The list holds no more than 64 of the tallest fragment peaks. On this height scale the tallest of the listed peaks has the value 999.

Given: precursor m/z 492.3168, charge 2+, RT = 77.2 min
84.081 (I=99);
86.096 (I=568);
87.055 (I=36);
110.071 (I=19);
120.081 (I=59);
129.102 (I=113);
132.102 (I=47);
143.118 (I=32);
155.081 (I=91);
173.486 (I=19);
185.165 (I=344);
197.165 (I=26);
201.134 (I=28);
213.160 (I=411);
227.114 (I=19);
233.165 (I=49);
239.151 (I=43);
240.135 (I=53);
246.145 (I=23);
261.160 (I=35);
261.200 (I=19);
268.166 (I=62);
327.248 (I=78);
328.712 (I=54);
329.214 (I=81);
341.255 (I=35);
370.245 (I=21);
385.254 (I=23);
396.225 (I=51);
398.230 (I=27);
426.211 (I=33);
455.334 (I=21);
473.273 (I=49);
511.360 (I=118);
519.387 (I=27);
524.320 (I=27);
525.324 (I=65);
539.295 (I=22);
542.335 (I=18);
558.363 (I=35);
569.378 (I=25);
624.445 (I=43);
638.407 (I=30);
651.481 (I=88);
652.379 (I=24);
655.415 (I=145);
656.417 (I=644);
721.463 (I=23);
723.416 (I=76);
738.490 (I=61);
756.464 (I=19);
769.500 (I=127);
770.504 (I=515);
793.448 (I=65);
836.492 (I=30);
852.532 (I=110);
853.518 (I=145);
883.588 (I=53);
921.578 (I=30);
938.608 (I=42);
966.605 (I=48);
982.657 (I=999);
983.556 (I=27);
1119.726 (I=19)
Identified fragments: {"immonium K-NH3": 84.081, "immonium L/I": 86.096, "immonium N": 87.055, "y1+": 132.102, "y2+": 246.145, "b3+": 341.255, "y4+": 473.273, "b5+": 511.360, "b6+": 624.445, "b7-NH3+": 721.463, "b7+": 738.490, "y7+": 756.464, "b8+": 852.532}
ID: KVLGLLNNI
Est. probability: 99%
Theoretical neutral mass: 982.6175 Da
Bonds covered: 6 of 8
Apparently also in the isolation window: FLALLAGAHA (2+), giving y2+ 227.114, b2+ 261.160, y5+ 426.211, y6+ 539.295, b5+ 558.363, y7+ 652.379, y8+ 723.416

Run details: This sample is of Homo sapiens origin. The sample: run type: fraction series; strain: SK-N-MC expressing HLA-A*02:01; material: cells; health: Ewing sarcoma; treatment: untreated; extract: HLA class I peptides (bb7.2 immunoprecipitation); fraction: 10. No protease was used to prepare these peptides. Which instrument? Orbitrap Fusion.